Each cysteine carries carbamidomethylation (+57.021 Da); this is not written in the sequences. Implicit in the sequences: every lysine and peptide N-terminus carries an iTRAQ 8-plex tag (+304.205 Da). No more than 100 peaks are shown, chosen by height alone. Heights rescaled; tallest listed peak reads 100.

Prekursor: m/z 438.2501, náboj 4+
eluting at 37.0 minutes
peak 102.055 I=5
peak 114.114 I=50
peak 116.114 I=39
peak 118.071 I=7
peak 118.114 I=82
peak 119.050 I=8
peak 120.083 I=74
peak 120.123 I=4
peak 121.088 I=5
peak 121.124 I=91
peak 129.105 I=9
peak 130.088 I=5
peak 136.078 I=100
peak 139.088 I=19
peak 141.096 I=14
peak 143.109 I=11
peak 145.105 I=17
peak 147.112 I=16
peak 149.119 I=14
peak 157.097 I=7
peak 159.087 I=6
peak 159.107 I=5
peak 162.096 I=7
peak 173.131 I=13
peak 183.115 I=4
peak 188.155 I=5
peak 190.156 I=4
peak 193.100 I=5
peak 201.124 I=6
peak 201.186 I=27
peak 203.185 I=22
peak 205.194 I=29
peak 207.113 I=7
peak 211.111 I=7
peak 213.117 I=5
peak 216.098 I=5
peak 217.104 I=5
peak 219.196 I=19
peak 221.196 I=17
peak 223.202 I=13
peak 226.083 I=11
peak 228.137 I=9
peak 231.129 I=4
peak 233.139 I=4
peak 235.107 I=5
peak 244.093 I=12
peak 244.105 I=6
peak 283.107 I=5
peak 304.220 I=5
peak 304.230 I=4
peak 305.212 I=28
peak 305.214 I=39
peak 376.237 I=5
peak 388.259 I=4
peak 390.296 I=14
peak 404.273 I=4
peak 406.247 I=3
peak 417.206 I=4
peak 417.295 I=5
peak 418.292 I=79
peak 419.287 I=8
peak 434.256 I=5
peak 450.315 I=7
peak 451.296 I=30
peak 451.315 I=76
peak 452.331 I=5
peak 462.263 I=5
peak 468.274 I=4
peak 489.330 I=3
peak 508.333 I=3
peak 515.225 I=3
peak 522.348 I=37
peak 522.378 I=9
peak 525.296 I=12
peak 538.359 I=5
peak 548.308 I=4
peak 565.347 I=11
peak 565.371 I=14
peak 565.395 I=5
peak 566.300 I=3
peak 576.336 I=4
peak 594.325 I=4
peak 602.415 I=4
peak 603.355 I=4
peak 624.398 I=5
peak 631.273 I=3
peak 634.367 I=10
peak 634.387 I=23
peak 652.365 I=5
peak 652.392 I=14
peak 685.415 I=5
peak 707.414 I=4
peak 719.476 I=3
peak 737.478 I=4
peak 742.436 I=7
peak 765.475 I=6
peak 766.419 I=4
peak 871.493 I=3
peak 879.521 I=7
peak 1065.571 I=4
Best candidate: IFSLNEGYAK
Assignment confidence: 99%
Formula: C67[13C]14H128N18[15N]2O22; Calculated monoisotopic mass: 1748.9922 Da; Cleavages seen: 9 of 9; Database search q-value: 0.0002; Neutral mass: 1748.971 Da; Stretches of unproven order: none
Labelled peaks: y1+ +K at 451.32; y2+ +A at 522.35; y3+ +Y at 685.42; y4+ +G at 742.44; y5+ +E at 871.49; b1+ +I at 418.29; b2+ +F at 565.37; b3+ +S at 652.39; b4+ +L at 765.48; b5+ +N at 879.52; b7+ +EG at 1065.57; b3-H2O+ at 634.39; a1+ at 390.30; a3+ at 624.40; a4+ at 737.48; imm(E) at 102.06; imm(Y) at 136.08; tag ion at 305.21; reporter at 114.11; reporter at 116.11; reporter at 118.11; reporter at 120.12

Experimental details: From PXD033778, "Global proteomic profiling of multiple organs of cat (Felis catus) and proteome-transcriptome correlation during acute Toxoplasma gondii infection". The analysed material came from Felis catus. Conditions of this sample: time: 7 days post-infection. Protein cleavage by trypsin. Acquired on TripleTOF 5600.